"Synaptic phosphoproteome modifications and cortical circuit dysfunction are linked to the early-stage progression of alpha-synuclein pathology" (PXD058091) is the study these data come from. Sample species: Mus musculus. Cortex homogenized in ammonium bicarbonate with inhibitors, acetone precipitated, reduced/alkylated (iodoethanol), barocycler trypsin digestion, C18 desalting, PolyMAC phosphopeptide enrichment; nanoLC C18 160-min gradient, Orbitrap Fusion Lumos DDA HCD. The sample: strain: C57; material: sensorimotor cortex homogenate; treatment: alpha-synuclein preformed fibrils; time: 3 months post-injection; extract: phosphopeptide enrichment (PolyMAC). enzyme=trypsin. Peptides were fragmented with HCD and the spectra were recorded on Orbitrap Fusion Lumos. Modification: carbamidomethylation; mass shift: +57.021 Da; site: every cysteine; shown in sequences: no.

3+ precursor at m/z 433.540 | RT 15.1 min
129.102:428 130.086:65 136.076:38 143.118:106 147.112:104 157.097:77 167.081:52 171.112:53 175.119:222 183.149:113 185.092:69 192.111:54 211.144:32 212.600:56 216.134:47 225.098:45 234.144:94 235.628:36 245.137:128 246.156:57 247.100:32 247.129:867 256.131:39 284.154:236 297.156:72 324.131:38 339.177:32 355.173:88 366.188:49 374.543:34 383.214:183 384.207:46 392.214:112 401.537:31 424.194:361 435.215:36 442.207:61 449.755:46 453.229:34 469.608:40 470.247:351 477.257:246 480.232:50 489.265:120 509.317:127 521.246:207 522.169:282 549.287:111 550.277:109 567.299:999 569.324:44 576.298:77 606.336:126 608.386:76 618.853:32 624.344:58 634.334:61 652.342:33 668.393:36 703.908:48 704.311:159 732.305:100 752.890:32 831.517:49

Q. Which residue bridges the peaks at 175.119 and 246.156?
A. Taking the difference yields 71.037, in agreement with alanine (A), residue mass 71.037.

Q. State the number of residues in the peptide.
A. Residue count: 11.

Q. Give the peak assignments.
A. 567.30 is y5 | 424.19 is b4-H3PO4 | 470.25 is y4 | 522.17 is b4 | 284.15 is y5++ | 175.12 is y1 | 521.25 is b5-H3PO4 | 383.21 is y3 | 704.31 is a6 | 183.15 is internal PL-CO | 549.29 is y5-H2O | 550.28 is y5-NH3 | 732.31 is b6 | 355.17 is b3 | 157.10 is internal PS-CO | 185.09 is internal PS | 634.33 is b6-H3PO4 | 246.16 is y2 | 212.60 is b4-H3PO4++ | 192.11 is y3++ | 167.08 is internal PS-H2O | 366.19 is y3-NH3 | 225.10 is internal SH | 235.63 is y4++ | 211.14 is internal PL

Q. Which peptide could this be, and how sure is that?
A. [-17.0265]-QSRS[+79.9663]PLPSHAR
Conf.: 0.98

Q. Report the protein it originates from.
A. Isoform 4 of Myelin basic protein (Mbp, P04370-4), residues 63 to 73.

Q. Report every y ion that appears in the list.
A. y1, y2, y3, y4 and y5.

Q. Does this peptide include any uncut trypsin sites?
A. Total missed: 1 (after R3).

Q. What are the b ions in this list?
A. b3, b4 and b6.